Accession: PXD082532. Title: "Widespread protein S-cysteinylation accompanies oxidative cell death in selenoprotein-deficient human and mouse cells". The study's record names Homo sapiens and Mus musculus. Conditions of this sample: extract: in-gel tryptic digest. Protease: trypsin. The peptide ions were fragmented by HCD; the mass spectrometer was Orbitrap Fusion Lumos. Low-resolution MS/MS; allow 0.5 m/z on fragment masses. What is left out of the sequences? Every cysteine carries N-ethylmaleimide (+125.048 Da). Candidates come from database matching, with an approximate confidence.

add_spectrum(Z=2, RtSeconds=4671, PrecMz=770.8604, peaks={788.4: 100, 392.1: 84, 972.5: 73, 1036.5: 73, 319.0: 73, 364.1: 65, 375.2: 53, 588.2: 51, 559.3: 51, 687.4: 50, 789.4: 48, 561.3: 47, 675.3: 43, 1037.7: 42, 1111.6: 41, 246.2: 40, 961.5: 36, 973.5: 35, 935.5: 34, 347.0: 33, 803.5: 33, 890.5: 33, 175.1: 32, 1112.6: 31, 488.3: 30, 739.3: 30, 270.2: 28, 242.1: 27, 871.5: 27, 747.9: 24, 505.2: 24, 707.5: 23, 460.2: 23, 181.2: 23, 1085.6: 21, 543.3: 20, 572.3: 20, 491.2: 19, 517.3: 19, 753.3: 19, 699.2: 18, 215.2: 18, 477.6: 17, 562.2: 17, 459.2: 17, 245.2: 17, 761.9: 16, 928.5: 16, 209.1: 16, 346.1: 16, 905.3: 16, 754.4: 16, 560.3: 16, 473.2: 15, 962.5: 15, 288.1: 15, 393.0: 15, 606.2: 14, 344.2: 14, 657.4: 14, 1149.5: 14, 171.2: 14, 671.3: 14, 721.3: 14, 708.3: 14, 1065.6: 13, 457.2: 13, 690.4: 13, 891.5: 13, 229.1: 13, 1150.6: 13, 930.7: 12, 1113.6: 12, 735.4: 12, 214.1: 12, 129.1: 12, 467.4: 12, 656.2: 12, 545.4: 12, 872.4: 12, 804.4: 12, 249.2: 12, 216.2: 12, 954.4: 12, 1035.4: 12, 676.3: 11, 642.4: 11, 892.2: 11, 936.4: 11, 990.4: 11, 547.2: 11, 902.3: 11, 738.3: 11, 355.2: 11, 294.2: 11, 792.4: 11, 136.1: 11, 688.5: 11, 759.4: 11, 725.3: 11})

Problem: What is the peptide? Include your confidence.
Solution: {"CYLTM(ox)TQALEAR": "high, 99%"}

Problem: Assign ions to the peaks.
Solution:
mz,ion
175.1,y1 +R
246.2,y2 +A
375.2,y3 +E
488.3,y4 +L
559.3,y5 +A
687.4,y6 +Q
344.2,y6++
788.4,y7 +T
935.5,y8 +M(ox)
1036.5,y9 +T
1149.5,y10 +L
392.1,b2 +CY
505.2,b3 +L
606.2,b4 +T
753.3,b5 +M(ox)
229.1,y2-NH3
588.2,b4-H2O
735.4,b5-H2O
1035.4,b8-H2O
364.1,a2
725.3,a5
761.9,p-H2O++
136.1,imm(Y)
393.0,b2 M+1
560.3,y5 M+1
688.5,y6 M+1
789.4,y7 M+1
936.4,y8 M+1
1037.7,y9 M+1
1150.6,y10 M+1

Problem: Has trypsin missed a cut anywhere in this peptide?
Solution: None were missed.